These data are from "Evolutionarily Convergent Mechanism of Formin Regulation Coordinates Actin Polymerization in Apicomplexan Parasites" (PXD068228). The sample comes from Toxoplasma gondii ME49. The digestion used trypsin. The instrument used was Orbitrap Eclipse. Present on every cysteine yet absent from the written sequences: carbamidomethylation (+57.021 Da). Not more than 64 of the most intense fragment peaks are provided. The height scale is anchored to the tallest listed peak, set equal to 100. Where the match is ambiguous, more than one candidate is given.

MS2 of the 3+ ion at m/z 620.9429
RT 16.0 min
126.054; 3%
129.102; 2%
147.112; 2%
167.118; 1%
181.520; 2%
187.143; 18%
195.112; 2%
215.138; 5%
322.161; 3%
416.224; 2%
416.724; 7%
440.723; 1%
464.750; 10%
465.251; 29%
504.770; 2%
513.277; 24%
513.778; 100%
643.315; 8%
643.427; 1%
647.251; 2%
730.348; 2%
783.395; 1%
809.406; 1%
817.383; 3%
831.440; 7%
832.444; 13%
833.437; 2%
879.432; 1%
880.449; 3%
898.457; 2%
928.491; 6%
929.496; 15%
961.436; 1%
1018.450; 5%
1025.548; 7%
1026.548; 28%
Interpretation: GM[Oxidation]QQEGPVGGSSSPEQGGR 90%
Elemental formula: C72H117N25O31S
Calculated mass: 1859.8068 Da
Error: +0.0 ppm
Intensity explained: 7%
Bond coverage: 6 of 18
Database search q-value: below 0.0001
Taxon: Toxoplasma gondii
Stretches of unproven order: G1-G6, P7-V8, G10-S11, P14-R19
What each peak is:
643.32  y6
1018.45  y11
817.38  y8
322.16  y6^2
730.35  y7
647.25  b6
961.44  y10